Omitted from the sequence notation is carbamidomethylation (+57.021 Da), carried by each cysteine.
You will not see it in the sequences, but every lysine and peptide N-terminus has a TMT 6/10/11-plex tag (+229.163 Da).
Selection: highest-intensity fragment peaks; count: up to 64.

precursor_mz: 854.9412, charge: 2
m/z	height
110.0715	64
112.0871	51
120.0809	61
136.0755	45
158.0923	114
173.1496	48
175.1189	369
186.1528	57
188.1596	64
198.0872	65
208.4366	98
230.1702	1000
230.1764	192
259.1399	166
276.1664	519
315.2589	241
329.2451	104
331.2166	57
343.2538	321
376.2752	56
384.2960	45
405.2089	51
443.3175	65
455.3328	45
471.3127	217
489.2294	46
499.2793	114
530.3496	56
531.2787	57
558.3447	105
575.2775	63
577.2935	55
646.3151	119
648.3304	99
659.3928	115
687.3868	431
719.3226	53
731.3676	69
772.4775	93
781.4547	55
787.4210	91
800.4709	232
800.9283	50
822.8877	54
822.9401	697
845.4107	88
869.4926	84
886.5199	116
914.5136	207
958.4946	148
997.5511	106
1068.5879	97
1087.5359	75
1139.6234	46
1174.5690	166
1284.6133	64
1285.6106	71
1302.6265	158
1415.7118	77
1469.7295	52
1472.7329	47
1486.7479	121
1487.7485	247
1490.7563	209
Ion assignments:
| m/z | ion |
|---|---|
| 112.0871 | R-NH3 immonium |
| 158.0923 | y1-NH3 |
| 175.1189 | y1 |
| 230.1702 | cleaved tag |
| 259.1399 | y2-NH3 |
| 276.1664 | y2 |
| 315.2589 | a1 |
| 343.2538 | b1 |
| 405.2089 | y3 |
| 443.3175 | a2 |
| 471.3127 | b2 |
| 489.2294 | y4-NH3 |
| 530.3496 | a3 |
| 558.3447 | b3 |
| 577.2935 | y5 |
| 648.3304 | y6 |
| 659.3928 | a4 |
| 687.3868 | b4 |
| 731.3676 | y7-CH4SO |
| 772.4775 | a5 |
| 800.4709 | b5 |
| 822.9401 | p-CH4SO++ |
| 845.4107 | y8-CH4SO |
| 886.5199 | a6 |
| 914.5136 | b6 |
| 958.4946 | y9-CH4SO |
| 997.5511 | b7-CH4SO |
| 1068.5879 | b8-CH4SO |
| 1087.5359 | y10-CH4SO |
| 1139.6234 | b9-CH4SO |
| 1174.5690 | y11-CH4SO |
| 1302.6265 | y12-CH4SO |
| 1415.7118 | b11-H2O |
Potential peptides:
#1 LQSEINM(+15.99)AATETR [firm]
Calculated monoisotopic mass: 1707.8664 Da
Precursor error: +0.8 ppm
Intensity explained: 71%
Source protein: Periplakin (PPL, O60437)
Residues: 1582-1594
Taxon: Homo sapiens

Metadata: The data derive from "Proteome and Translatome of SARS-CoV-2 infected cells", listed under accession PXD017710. Sample species: Homo sapiens. Experimental condition: run type: fraction series; material: cells; fraction: 3. The protein sample was treated with trypsin for digestion. These are HCD spectra acquired on Q Exactive HF.